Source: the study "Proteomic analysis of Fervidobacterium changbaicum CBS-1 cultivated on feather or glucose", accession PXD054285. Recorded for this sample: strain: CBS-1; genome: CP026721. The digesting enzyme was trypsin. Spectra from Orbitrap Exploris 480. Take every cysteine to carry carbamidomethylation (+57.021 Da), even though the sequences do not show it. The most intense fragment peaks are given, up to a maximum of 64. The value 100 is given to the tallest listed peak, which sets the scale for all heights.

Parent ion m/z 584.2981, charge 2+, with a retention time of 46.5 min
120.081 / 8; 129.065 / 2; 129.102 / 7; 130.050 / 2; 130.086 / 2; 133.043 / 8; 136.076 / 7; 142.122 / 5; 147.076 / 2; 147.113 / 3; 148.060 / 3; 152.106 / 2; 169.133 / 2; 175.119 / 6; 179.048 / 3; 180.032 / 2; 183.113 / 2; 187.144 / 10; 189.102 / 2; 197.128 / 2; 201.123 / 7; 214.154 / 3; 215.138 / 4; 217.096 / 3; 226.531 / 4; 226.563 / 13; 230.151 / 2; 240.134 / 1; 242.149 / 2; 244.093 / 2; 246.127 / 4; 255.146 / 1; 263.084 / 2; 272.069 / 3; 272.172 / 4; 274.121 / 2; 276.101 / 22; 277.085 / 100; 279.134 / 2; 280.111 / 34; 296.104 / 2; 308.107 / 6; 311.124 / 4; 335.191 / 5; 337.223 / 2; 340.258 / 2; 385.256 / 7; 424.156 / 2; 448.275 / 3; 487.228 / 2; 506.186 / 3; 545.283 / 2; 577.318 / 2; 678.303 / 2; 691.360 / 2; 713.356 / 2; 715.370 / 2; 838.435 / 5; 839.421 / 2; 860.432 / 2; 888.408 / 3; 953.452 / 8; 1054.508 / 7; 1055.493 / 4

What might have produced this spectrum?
{"LTDFNEISTK": 0.99}

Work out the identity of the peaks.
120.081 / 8 immonium F; 129.065 / 2 none; 129.102 / 7 y1-H2O; 130.050 / 2 none; 130.086 / 2 y1-NH3; 133.043 / 8 none; 136.076 / 7 none; 142.122 / 5 none; 147.076 / 2 none; 147.113 / 3 y1; 148.060 / 3 none; 152.106 / 2 none; 169.133 / 2 none; 175.119 / 6 none; 179.048 / 3 none; 180.032 / 2 none; 183.113 / 2 none; 187.144 / 10 a2; 189.102 / 2 none; 197.128 / 2 b2-H2O; 201.123 / 7 none; 214.154 / 3 none; 215.138 / 4 b2; 217.096 / 3 none; 226.531 / 4 none; 226.563 / 13 none; 230.151 / 2 y2-H2O; 240.134 / 1 none; 242.149 / 2 none; 244.093 / 2 none; 246.127 / 4 none; 255.146 / 1 none; 263.084 / 2 none; 272.069 / 3 none; 272.172 / 4 none; 274.121 / 2 none; 276.101 / 22 none; 277.085 / 100 none; 279.134 / 2 none; 280.111 / 34 none; 296.104 / 2 none; 308.107 / 6 none; 311.124 / 4 none; 335.191 / 5 y3; 337.223 / 2 none; 340.258 / 2 none; 385.256 / 7 none; 424.156 / 2 none; 448.275 / 3 y4; 487.228 / 2 none; 506.186 / 3 none; 545.283 / 2 none; 577.318 / 2 y5; 678.303 / 2 none; 691.360 / 2 y6; 713.356 / 2 none; 715.370 / 2 none; 838.435 / 5 y7; 839.421 / 2 none; 860.432 / 2 none; 888.408 / 3 none; 953.452 / 8 y8; 1054.508 / 7 y9; 1055.493 / 4 none

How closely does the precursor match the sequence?
Using the theoretical m/z of 584.2982, one obtains an error of -0.2 ppm.